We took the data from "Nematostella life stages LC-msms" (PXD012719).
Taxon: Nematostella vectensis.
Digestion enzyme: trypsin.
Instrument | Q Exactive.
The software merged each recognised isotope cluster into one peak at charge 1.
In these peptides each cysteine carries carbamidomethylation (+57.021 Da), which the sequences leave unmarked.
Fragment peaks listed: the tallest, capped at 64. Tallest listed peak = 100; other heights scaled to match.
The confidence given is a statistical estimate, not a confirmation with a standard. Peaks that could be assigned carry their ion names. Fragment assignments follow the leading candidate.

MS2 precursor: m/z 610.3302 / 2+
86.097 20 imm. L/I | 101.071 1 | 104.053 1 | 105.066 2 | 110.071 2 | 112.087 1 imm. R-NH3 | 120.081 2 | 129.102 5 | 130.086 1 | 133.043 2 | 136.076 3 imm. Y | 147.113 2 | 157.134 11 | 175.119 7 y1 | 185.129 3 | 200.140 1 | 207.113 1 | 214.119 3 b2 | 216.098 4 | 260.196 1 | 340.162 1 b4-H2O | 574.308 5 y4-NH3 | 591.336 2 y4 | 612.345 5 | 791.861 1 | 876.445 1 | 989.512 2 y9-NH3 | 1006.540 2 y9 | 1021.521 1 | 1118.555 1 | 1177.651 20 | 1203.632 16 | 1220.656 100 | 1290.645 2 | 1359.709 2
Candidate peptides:
1) [Carbamyl]-GISGSALPYRR	less likely
Precursor neutral mass: 1218.646 Da